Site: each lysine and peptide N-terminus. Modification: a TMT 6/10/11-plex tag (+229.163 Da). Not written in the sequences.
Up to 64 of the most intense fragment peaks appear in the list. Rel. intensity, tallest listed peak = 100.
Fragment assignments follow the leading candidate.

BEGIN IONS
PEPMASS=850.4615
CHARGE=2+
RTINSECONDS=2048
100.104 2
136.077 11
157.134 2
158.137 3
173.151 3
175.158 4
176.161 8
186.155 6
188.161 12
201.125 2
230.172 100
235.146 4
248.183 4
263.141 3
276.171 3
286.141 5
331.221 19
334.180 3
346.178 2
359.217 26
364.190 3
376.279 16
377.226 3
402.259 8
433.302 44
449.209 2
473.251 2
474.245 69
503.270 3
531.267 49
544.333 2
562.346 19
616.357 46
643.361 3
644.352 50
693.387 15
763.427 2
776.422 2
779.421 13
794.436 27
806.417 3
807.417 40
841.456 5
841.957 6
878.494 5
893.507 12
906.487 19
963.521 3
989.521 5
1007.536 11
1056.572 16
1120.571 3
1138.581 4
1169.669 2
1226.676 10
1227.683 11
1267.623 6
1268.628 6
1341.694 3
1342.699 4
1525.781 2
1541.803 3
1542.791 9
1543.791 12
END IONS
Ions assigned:
376.279  y1
433.302  y2
562.346  y3
693.387  y4
794.436  y5
893.507  y6
1056.572  y7
1226.676  y9
359.217  b1
474.245  b2
531.267  b3
644.352  b4
807.417  b5
906.487  b6
1007.536  b7
1138.581  b8
1267.623  b9
544.333  y3-H2O
776.422  y5-H2O
989.521  b7-H2O
1120.571  b8-H2O
331.221  a1
503.270  a3
616.357  a4
779.421  a5
878.494  a6
841.456  parent-H2O^2
841.957  parent-NH3^2
201.125  internal VT
235.146  internal YV-CO
263.141  internal YV
286.141  internal DGI
334.180  internal GIY
346.178  internal YVT-H2O
364.190  internal YVT
449.209  internal DGIY
136.077  imm Y
230.172  tag ion
1227.683  y9 iso1
1268.628  b9 iso1
Likeliest peptide: EDGIYVTMEGK
Certainty: 99%
Precursor mass error: +10.6 ppm; Bonds covered: 10 of 10; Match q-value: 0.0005; Observed mass: 1698.908 Da; Order not shown by the fragments: none

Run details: For digestion, trypsin was used. Spectra were acquired by HCD fragmentation.